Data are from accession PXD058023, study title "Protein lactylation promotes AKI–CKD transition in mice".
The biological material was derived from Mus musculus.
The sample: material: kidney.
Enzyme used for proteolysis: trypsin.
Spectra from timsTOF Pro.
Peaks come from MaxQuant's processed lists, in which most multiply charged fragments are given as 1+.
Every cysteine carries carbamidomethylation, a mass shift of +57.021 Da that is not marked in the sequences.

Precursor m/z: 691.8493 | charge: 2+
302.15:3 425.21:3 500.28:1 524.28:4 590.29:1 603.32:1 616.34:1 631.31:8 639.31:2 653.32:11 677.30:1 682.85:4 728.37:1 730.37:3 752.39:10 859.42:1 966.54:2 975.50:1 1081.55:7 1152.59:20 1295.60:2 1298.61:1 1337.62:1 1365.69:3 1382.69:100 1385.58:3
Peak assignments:
m/z 425.21: y3 +YSR
m/z 524.28: y4 +V
m/z 653.32: y5 +E
m/z 752.39: y6 +V
m/z 966.54: y7 +K(+86.04)
m/z 1081.55: y8 +D
m/z 1152.59: y9 +A
m/z 302.15: b3 +MVA
m/z 631.31: b5 +DK(+86.04)
m/z 730.37: b6 +V
m/z 859.42: b7 +E
m/z 682.85: precursor-H2O(2+)
m/z 1382.69: precursor
Top candidate: MVADK(+86.04)VEVYSR
Est. probability: 0.90
Alternatives: n/a
Mods: hydroxyisobutyrylation on K5 | Chemical formula: C60H99N15O20S | Calculated monoisotopic mass: 1381.6912 Da | Error: -5.1 ppm | Explained intensity: 90% | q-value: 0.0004 | Source protein: Heat shock protein 75 kDa, mitochondrial (Trap1, Q9CQN1) | Protein's organism: Mus musculus | Order taken from the database: M1-V2, Y9-R11